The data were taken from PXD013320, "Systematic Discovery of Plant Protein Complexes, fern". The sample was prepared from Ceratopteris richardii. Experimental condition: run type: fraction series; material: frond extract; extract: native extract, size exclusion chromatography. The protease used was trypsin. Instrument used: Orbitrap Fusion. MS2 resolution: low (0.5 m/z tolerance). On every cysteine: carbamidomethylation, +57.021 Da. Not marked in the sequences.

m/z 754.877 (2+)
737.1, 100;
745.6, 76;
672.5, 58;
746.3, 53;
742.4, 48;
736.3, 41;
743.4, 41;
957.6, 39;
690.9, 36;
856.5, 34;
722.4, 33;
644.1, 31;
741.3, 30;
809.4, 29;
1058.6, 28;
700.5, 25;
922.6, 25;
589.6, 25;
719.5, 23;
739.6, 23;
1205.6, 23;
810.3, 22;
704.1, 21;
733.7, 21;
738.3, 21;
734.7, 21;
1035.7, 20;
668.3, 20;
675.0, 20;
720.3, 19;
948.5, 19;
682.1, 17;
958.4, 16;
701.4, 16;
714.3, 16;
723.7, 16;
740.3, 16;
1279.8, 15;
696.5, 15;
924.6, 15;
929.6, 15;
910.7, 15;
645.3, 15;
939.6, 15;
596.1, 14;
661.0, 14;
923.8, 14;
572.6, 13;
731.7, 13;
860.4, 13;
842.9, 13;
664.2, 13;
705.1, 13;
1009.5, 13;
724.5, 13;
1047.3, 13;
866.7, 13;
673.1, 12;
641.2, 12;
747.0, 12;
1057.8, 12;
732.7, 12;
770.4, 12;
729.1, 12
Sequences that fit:
1. SSEFTTDPIDVVAK [0.99]
Formula: C66H105N15O25
Calculated mass: 1507.7406 Da
Backbone bonds with an ion: 6 of 13
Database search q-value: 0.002
Source protein: NAD(P)-binding domain-containing protein (KP509_02G093000, A0A8T2VGU6)
Organism: Ceratopteris richardii
Neutral mass: 1507.739 Da
Specificity: one end was not made by the enzyme
Stretches of unproven order: S1-E3, I9-K14
Matched peaks: y(6) 644.1, y(6) iso1 645.3, y(7) 741.3, precursor-H2O++ 745.6, y(8) 856.5, y(9) 957.6, y(9) iso1 958.4, y(10) 1058.6, y(11) 1205.6